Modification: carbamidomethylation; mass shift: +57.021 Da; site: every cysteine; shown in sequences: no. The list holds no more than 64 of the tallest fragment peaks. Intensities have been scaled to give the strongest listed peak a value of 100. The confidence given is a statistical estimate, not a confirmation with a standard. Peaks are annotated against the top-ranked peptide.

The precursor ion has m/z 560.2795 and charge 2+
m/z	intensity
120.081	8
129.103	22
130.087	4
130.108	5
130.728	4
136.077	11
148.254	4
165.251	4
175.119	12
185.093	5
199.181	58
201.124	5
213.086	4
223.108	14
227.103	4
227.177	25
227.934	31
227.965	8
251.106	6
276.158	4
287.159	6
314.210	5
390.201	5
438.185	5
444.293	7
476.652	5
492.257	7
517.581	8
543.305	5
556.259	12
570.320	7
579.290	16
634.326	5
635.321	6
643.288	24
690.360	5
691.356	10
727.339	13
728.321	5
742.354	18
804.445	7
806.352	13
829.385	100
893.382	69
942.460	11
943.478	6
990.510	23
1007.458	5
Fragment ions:
y1	175.12
y4	556.26
y5	643.29
y6	806.35
y7	893.38
b2	227.18
b3	314.21
y4-CH4SO	492.26
y5-CH4SO	579.29
y6-CH4SO	742.35
y7-CH4SO	829.39
y7-H2O++	438.19
a2	199.18
imm. Y	136.08
Proposed peptide: LLSYSYM[+15.9949]AR (99%)
Mods: oxidation on M7 | Chemical formula: C50H78N12O15S | Theoretical neutral mass: 1118.5430 Da | Bond coverage: 5 of 8 | Source protein: Epoxide hydrolase (Ephx1, A0AAX6S129) | Order not shown by the fragments: Y6-A8

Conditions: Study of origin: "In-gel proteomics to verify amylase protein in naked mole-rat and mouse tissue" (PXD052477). Organisms in this study: Mus musculus and Heterocephalus glaber. Conditions of this sample: extract: in-gel tryptic digest. The sample was digested using trypsin. Spectra were acquired by HCD fragmentation; the instrument was Orbitrap Exploris 480.